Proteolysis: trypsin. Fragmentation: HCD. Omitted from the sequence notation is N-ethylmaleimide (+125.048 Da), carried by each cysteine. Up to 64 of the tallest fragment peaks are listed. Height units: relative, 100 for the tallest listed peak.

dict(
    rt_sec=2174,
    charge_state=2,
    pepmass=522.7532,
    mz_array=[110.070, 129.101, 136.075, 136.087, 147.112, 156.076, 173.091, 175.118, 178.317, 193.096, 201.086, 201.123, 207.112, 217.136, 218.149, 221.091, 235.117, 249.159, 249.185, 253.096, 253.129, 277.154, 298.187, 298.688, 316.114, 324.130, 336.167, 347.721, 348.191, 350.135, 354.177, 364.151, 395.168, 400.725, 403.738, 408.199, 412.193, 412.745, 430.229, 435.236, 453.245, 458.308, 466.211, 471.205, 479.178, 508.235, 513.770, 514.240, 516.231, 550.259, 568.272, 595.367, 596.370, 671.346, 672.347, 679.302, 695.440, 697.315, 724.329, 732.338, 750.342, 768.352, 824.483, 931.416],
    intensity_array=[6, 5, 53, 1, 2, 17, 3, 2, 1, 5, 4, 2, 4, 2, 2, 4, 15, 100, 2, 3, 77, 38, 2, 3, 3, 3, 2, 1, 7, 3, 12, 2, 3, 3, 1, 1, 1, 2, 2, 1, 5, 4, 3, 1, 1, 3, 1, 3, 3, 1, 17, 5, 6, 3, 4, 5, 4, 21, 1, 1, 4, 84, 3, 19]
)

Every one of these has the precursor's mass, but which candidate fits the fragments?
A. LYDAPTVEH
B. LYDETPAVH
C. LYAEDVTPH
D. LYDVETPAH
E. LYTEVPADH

Answer C: LYAEDVTPH. In terms of matched b and y ions, the counts are 5 for A, 5 for B, 11 for C, 5 for D and 5 for E.

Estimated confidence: 0.99
Explained peaks: 249.159 [a2]; 768.352 [y7]; 253.129 [y2]; 136.075 [imm(Y)]; 277.154 [b2]; 697.315 [y6]; 931.416 [y8]; 568.272 [y5]; 156.076 [y1]; 235.117 [y2-H2O]; 354.177 [y3]; 348.191 [b3]; 110.070 [imm(H)]; 453.245 [y4]; 679.302 [y6-H2O]; 201.086 [int. AE]; 750.342 [y7-H2O]; 514.240 [precursor-NH3 2+]; 466.211 [y8 2+]; 316.114 [int. AED]; 173.091 [int. AE-CO]; 336.167 [y3-H2O]; 364.151 [int. YAE]; 201.123 [int. VT]; 435.236 [y4-H2O]; 479.178 [int. YAED]; 550.259 [y5-H2O]